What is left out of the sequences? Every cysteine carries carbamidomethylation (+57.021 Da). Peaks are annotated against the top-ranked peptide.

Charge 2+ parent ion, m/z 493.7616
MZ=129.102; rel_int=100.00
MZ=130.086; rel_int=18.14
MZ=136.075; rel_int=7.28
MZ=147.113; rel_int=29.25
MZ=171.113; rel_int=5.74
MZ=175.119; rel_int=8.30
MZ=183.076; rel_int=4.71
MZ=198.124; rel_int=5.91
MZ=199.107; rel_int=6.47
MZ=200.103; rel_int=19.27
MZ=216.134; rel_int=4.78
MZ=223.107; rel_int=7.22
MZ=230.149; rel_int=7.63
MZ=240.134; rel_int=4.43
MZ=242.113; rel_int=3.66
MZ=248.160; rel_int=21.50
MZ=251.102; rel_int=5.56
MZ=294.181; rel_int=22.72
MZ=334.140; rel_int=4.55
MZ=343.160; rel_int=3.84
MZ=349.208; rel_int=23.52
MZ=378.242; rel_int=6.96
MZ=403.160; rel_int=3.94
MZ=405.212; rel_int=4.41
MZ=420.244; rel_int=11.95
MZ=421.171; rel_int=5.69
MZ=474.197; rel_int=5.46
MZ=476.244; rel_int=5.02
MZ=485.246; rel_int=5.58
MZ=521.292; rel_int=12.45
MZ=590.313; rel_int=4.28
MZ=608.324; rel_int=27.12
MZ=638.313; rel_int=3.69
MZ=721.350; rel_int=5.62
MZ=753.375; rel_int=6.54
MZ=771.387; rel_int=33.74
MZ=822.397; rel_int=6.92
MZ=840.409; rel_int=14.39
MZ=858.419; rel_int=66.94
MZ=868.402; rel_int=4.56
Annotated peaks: y1 (147.113); y2 (248.160); y3 (349.208); y4 (420.244); y5 (521.292); y6 (608.324); y7 (771.387); y8 (858.419); b2 (216.134); b6 (638.313); b8 (840.409); y1-H2O (129.102); y1-NH3 (130.086); y2-H2O (230.149); y6-H2O (590.313); y7-H2O (753.375); b2-H2O (198.124); b2-NH3 (199.107); b7-H2O (721.350); b8-H2O (822.397); prec-NH3^2 (485.246); internal-SY-CO (223.107); internal-SY (251.102); imm(Y) (136.075)
Putative IDs:
1. KSYSTATTK: 0.99
Modified residues: none
Explained intensity: 79%
Source protein: Titin (TTN, Q8WZ42)
Residues: 21839-21847

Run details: Sample organism: Homo sapiens. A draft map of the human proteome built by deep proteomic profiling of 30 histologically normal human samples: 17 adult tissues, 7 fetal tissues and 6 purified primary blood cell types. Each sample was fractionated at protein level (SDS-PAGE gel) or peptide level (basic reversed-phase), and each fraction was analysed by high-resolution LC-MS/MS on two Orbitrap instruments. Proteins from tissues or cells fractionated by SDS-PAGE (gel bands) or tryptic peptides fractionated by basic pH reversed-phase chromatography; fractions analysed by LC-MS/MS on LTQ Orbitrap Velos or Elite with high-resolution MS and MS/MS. Conditions of this sample: clinical group: histologically normal; time: adult; material: heart; extract: SDS-PAGE gel protein fractionation; method: gel fractionation, LTQ Orbitrap Elite; fraction: 06. Protease used: trypsin. Fragmentation method: HCD.